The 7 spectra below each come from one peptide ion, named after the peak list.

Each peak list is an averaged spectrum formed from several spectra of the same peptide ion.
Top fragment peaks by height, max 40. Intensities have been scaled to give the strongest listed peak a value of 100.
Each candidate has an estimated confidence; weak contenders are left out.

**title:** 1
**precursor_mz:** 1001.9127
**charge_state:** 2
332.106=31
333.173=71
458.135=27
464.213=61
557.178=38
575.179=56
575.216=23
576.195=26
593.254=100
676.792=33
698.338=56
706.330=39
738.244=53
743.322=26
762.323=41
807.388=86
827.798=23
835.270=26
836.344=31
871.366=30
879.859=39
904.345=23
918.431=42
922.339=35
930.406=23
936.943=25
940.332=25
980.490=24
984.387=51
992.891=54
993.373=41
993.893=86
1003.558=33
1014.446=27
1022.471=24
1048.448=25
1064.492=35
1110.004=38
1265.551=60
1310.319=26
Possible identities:
- EDSGDAYNSEQTLEMEGK (firm, 99%)
Explained intensity: 55%
Fragment assignments:
333.173 → y_3 +EGK
464.213 → y_4 +M
593.254 → y_5 +E
706.330 → y_6 +L
807.388 → y_7 +T
1064.492 → y_9 +EQ
1265.551 → y_11 +NS
836.344 → y_15^2
879.859 → y_16^2 +S
332.106 → b_3 +EDS
575.179 → b_6 +GDA
738.244 → b_7 +Y
918.431 → y_8-NH3
871.366 → y_16-NH3^2
557.178 → b_6-H2O
835.270 → b_8-NH3
992.891 → precursor-H2O^2
993.373 → precursor-NH3^2

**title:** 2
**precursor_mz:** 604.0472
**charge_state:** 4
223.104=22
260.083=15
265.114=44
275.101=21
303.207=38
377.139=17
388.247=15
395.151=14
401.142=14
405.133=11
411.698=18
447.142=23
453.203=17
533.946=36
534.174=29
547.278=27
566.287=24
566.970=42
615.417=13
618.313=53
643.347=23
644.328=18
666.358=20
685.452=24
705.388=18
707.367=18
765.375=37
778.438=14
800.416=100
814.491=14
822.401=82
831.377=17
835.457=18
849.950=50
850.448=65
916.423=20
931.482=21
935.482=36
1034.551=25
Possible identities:
- EYGDSYVSVEHLVLGFAEDKR (firm, 99%)
Explained intensity: 72%
Fragment assignments:
303.207 → y_2 +KR
547.278 → y_4 +ED
618.313 → y_5 +A
765.375 → y_6 +F
822.401 → y_7 +G
411.698 → y_7^2
935.482 → y_8 +L
1034.551 → y_9 +V
707.367 → y_12^2 +EHL
800.416 → y_14^2 +SV
533.946 → y_14^3
849.950 → y_15^2 +V
566.970 → y_15^3
931.482 → y_16^2 +Y
275.101 → b_2-H2O
447.142 → b_4-H2O
534.174 → b_5-H2O
265.114 → a_2
260.083 → internal-GDS
453.203 → internal-SVEH
850.448 → y_15^2 13C

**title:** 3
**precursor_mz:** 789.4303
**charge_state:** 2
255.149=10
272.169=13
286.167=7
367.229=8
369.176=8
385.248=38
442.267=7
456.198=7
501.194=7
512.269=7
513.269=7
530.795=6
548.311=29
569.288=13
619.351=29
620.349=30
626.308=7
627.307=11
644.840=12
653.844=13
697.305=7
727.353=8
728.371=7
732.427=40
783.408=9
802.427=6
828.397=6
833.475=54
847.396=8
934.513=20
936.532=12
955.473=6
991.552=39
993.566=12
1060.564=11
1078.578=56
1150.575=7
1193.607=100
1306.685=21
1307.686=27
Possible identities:
- GTIIDSGTTLAYLPR (firm, 99%)
Explained intensity: 77%
Fragment assignments:
548.311 → y_4
619.351 → y_5 +A
732.427 → y_6 +L
833.475 → y_7 +T
934.513 → y_8 +T
991.552 → y_9 +G
1078.578 → y_10 +S
653.844 → y_12^2 +ID
272.169 → b_3 +GTI
385.248 → b_4 +I
1193.607 → b_12
1306.685 → b_13 +L
255.149 → y_2-NH3
1060.564 → y_10-H2O
530.795 → y_10-H2O^2
644.840 → y_12-H2O^2
367.229 → b_4-H2O
569.288 → b_6-H2O
626.308 → b_7-H2O
727.353 → b_8-H2O
828.397 → b_9-H2O
1307.686 → b_13 13C

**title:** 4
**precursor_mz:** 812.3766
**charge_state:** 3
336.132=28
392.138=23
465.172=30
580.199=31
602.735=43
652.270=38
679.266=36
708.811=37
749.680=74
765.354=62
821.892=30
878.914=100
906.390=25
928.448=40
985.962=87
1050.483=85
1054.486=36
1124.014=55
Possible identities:
- GMFEDVNIILVGDHGMVGTC[Carbamidomethyl]DR (good, 90%)
Explained intensity: 96%
Fragment assignments:
602.735 → y_11^2
652.270 → y_12^2 +V
708.811 → y_13^2 +L
765.354 → y_14^2 +I
821.892 → y_15^2 +I
878.914 → y_16^2 +N
928.448 → y_17^2 +V
985.962 → y_18^2 +D
1050.483 → y_19^2 +E
1124.014 → y_20^2 +F
749.680 → y_20^3
336.132 → b_3 +GMF
465.172 → b_4 +E
580.199 → b_5 +D
679.266 → b_6 +V
906.390 → b_8 +NI
392.138 → internal-FED

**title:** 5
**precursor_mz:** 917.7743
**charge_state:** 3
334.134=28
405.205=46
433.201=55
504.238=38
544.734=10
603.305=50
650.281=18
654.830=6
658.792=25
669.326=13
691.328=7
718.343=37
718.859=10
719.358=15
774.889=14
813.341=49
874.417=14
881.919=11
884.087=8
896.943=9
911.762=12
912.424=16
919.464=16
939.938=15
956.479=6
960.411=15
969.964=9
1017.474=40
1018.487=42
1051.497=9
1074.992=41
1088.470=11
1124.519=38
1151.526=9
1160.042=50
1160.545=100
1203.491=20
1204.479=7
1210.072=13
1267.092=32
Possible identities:
- FADVAVDGVDHPIVIDQFYC[Carbamidomethyl]DVTR (firm, 99%)
Explained intensity: 78%
Fragment assignments:
650.281 → y_5
813.341 → y_6 +Y
960.411 → y_7 +F
1088.470 → y_8 +Q
544.734 → y_8^2
1203.491 → y_9 +D
658.792 → y_10^2 +I
881.919 → y_14^2
1017.474 → y_17^2 +GVD
1074.992 → y_18^2 +D
1124.519 → y_19^2 +V
1160.042 → y_20^2 +A
1267.092 → y_22^2 +DV
334.134 → b_3 +FAD
433.201 → b_4 +V
504.238 → b_5 +A
603.305 → b_6 +V
874.417 → b_9 +DGV
774.889 → b_15^2
969.964 → b_18^2 +DQF
1051.497 → b_19^2 +Y
1151.526 → y_20-NH3^2
405.205 → a_4
911.762 → precursor-H2O^3
1160.545 → y_20^2 13C
1204.479 → y_9 13C

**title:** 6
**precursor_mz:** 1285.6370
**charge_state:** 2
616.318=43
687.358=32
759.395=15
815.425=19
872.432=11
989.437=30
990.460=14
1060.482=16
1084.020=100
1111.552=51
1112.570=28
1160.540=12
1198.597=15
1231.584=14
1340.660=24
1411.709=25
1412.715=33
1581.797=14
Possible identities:
- FASVPC[Carbamidomethyl]GGGGVAVAAASPAAGGAAPTAEAK (good, 90%)
Explained intensity: 69%
Fragment assignments:
616.318 → y_6
687.358 → y_7 +A
815.425 → y_9 +GA
872.432 → y_10 +G
1111.552 → y_13 +PAA
1198.597 → y_14 +S
1340.660 → y_16 +AA
1411.709 → y_17 +A
1581.797 → y_19 +AV
989.437 → b_11
1060.482 → b_12 +A
1112.570 → y_13 13C
1412.715 → y_17 13C

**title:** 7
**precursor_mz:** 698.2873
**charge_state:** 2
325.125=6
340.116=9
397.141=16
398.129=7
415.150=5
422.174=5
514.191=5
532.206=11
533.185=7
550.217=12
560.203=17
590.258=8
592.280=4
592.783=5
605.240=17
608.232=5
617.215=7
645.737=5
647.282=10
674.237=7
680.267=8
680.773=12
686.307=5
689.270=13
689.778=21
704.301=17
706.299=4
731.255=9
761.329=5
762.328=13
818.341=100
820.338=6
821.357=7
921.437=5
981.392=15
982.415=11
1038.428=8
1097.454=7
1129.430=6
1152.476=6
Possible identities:
- EGGGGGYGGGGGGWRD (firm, 99%)
Explained intensity: 66%
Fragment assignments:
590.258 → y_5
647.282 → y_6 +G
704.301 → y_7 +G
761.329 → y_8 +G
818.341 → y_9 +G
981.392 → y_10 +Y
1038.428 → y_11 +G
1152.476 → y_13 +GG
605.240 → y_14^2 +G
415.150 → b_6
686.307 → y_7-H2O
340.116 → b_5-H2O
397.141 → b_6-H2O
560.203 → b_7-H2O
617.215 → b_8-H2O
674.237 → b_9-H2O
731.255 → b_10-H2O
689.270 → precursor-H2O^2
689.778 → precursor-NH3^2

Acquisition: Biological source: Zea mays. Peptides were fragmented with CID.